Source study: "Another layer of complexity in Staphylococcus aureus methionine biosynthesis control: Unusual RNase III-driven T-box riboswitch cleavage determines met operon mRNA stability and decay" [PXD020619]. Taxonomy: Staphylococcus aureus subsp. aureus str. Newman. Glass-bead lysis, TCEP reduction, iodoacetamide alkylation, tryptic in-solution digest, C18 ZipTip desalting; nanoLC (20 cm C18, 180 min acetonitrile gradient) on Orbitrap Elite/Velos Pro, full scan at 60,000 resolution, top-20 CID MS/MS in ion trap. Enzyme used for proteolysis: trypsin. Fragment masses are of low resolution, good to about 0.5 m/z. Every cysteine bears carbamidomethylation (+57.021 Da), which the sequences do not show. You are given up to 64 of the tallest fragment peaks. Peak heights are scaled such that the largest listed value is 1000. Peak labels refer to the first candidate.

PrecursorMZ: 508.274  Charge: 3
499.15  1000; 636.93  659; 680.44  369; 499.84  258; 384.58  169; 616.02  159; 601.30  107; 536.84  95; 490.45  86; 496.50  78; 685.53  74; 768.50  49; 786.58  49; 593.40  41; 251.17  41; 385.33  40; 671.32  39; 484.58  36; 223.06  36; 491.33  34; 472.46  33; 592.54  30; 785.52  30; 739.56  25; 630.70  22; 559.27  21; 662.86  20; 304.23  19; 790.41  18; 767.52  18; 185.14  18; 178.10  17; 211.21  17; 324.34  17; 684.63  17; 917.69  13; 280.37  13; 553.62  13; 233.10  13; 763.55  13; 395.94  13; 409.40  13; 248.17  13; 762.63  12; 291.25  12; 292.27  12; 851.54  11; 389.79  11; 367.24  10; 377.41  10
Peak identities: a2 223.06, b2 251.17, y4-17 or b5-18 490.45, y10^2 536.84, b11^2 559.27, y11-18^2 592.54, y11^2 601.30, y12^2 636.93, y13^2 680.44
Proposed sequence: YSAEGPQGLLTDK[Label:13C(6)15N(2)]K[Label:13C(6)15N(2)] [secure, 99%]
Calculated monoisotopic mass: 1521.8010 Da | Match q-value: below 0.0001 | From protein: FMN-dependent NADH:quinone oxidoreductase (azoR, Q932K5) | Measured neutral mass: 1521.800 Da | Stretches of unproven order: G5-T11, D12-K14